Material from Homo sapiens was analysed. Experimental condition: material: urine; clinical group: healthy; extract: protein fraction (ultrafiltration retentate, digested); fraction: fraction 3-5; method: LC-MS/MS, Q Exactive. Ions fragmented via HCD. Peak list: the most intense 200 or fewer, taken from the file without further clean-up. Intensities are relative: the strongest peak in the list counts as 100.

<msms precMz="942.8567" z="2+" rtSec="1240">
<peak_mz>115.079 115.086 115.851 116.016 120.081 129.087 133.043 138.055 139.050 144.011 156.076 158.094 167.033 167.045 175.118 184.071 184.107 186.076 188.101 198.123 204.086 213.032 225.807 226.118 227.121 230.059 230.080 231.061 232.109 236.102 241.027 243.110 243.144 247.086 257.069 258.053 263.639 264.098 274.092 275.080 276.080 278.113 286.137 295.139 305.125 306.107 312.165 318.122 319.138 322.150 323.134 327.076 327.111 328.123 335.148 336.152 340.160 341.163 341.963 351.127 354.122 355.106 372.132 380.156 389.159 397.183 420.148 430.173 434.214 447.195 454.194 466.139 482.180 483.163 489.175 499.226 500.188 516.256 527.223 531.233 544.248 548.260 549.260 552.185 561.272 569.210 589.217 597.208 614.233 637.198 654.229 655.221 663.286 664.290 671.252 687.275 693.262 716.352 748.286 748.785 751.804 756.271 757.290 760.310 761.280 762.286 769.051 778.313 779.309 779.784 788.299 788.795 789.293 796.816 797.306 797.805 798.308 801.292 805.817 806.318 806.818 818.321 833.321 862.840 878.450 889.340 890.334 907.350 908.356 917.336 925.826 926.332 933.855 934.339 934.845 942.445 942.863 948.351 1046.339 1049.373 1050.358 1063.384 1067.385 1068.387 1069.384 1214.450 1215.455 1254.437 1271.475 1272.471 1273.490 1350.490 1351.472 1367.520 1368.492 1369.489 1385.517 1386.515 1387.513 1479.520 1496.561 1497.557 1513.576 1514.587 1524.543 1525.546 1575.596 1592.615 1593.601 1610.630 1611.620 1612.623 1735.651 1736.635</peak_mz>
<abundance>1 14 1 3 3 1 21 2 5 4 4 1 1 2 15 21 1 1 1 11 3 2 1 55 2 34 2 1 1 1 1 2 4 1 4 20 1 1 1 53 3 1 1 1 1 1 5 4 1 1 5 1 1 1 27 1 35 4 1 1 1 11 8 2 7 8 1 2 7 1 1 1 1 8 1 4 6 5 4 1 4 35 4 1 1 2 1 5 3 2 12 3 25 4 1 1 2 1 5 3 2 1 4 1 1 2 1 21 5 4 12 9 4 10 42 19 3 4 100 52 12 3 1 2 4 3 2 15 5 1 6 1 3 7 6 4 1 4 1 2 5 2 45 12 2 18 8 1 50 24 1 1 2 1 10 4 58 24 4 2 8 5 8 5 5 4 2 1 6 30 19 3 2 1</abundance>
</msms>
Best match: C[Carbamidomethyl]NPQNGFC[Carbamidomethyl]EDDNVC[Carbamidomethyl]R [high, 99%]
Error: +0.2 ppm
Share of listed intensity explained: 81%
Bond coverage: 14 of 14
Protein: Protein delta homolog 1 (DLK1, P80370)
Location: 30-44
Measured neutral mass: 1883.699 Da
Labelled peaks:
| m/z | ion |
|---|---|
| 120.081 | Imm-F |
| 133.043 | a1 |
| 158.094 | y1-17 |
| 175.118 | y1 |
| 198.123 | internal-PQ-28 |
| 226.118 | internal-PQ |
| 227.121 | internal-PQ iso1 |
| 231.061 | internal-DD |
| 243.110 | internal-QN |
| 247.086 | a2 |
| 257.069 | b2-18 |
| 258.053 | b2-17 |
| 275.080 | b2 |
| 276.080 | b2 iso1 |
| 318.122 | y2-17 |
| 319.138 | internal-NGF |
| 335.148 | y2 |
| 336.152 | y2 iso1 |
| 340.160 | internal-NPQ |
| 341.163 | internal-NPQ iso1 |
| 354.122 | b3-18 |
| 355.106 | b3-17 |
| 372.132 | b3 |
| 397.183 | internal-PQNG |
| 434.214 | y3 |
| 447.195 | internal-QNGF |
| 482.180 | b4-18 |
| 483.163 | b4-17 |
| 489.175 | internal-DNVC[Carbamidomethyl] |
| 500.188 | b4 |
| 531.233 | y4-17 |
| 544.248 | internal-PQNGF |
| 548.260 | y4 |
| 549.260 | y4 iso1 |
| 597.208 | b5-17 |
| 614.233 | b5 |
| 654.229 | b6-17 |
| 663.286 | y5 |
| 664.290 | y5 iso1 |
| 671.252 | b6 |
| 693.262 | y11^2 |
| 748.286 | y12-18^2 |
| 748.785 | y12-18^2 iso1 |
| 757.290 | y12^2 |
| 761.280 | y6-17 |
| 778.313 | y6 |
| 796.816 | y13-18^2 |
| 797.306 | y13-17^2 |
| 797.805 | y13-17^2 iso1 |
| 798.308 | y13-17^2 iso2 |
| 801.292 | b7-17 |
| 805.817 | y13^2 |
| 806.318 | y13^2 iso1 |
| 806.818 | y13^2 iso2 |
| 818.321 | b7 |
| 862.840 | y14^2 |
| 889.340 | y7-18 |
| 907.350 | y7 |
| 908.356 | y7 iso1 |
| 933.855 | precursor-18^2 |
| 934.339 | precursor-17^2 |
| 934.845 | precursor-17^2 iso1 |
| 1049.373 | y8-18 |
| 1050.358 | y8-17 |
| 1067.385 | y8 |
| 1068.387 | y8 iso1 |
| 1069.384 | y8 iso2 |
| 1214.450 | y9 |
| 1215.455 | y9 iso1 |
| 1254.437 | y10-17 |
| 1271.475 | y10 |
| 1272.471 | y10 iso1 |
| 1368.492 | y11-17 |
| 1369.489 | y11-17 iso1 |
| 1385.517 | y11 |
| 1386.515 | y11 iso1 |
| 1387.513 | y11 iso2 |
| 1496.561 | y12-17 |
| 1497.557 | y12-17 iso1 |
| 1513.576 | y12 |
| 1514.587 | y12 iso1 |
| 1592.615 | y13-18 |
| 1593.601 | y13-17 |
| 1610.630 | y13 |
| 1611.620 | y13 iso1 |
| 1612.623 | y13 iso2 |